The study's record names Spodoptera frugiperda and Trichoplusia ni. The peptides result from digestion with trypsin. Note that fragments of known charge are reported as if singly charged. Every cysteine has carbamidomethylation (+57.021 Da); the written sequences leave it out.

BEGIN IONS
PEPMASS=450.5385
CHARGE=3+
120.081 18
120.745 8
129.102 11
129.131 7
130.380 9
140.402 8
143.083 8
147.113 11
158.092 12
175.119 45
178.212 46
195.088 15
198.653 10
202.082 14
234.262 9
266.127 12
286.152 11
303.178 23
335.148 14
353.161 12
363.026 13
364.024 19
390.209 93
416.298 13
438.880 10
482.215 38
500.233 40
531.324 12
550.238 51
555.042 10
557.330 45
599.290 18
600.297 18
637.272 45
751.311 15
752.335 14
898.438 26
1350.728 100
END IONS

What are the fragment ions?
m/z 175.119: y1
m/z 303.178: y3
m/z 390.209: y4
m/z 550.238: y5
m/z 637.272: y6
m/z 751.311: y7
m/z 195.088: b2
m/z 266.127: b3
m/z 353.161: b4
m/z 500.233: b5
m/z 599.290: b6
m/z 158.092: y1-NH3
m/z 286.152: y3-NH3
m/z 335.148: b4-H2O
m/z 482.215: b5-H2O
m/z 202.082: int(NS)
m/z 120.081: F immonium

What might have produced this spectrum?
GHASFVNSCSGAR, 0.99